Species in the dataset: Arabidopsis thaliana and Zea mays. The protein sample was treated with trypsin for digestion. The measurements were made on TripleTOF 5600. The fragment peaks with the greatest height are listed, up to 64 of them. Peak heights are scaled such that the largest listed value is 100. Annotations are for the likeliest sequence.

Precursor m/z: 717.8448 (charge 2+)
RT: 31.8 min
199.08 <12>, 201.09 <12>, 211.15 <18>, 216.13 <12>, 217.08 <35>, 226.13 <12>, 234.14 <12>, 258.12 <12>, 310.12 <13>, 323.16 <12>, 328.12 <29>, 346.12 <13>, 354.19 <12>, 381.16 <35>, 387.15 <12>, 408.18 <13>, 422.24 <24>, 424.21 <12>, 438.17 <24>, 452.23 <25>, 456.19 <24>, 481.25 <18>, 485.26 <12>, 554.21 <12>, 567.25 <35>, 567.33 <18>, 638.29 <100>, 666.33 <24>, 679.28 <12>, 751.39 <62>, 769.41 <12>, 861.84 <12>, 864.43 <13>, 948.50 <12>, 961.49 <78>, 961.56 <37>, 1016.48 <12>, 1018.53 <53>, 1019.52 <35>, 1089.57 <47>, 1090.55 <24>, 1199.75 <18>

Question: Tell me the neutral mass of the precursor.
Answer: From (m/z − 1.00728) × 2 we get 1433.675 Da.

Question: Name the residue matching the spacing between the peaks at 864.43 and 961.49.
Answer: The residue mass of proline (P) is 97.05, which matches the gap of 97.06.

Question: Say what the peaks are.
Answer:
* 234.14 = y2 +SK
* 452.23 = y4 +SM
* 567.25 = y5 +D
* 638.29 = y6 +A
* 751.39 = y7 +I
* 864.43 = y8 +L
* 961.49 = y9 +P
* 481.25 = y9²⁺
* 1018.53 = y10 +G
* 1089.57 = y11 +A
* 217.08 = b2 +ES
* 346.12 = b3 +E
* 216.13 = y2-H2O
* 424.21 = y8-NH3²⁺
* 199.08 = b2-H2O
* 328.12 = b3-H2O
* 456.19 = b5-H2O
* 666.33 = b7-H2O
* 1019.52 = y10+i

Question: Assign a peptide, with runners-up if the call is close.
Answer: ESEAGPLIADSMSK, probability 99%

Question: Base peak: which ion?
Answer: The peak at m/z 638.29 is y6: the last 6 residues (ADSMSK), charge 1+.

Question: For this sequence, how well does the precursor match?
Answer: The calculated m/z equals 717.8427; accordingly, the error equals +3.0 ppm.

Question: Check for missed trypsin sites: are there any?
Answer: It has none.

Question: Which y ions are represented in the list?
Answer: y2, y4, y5, y6, y7, y8, y9, y10 and y11.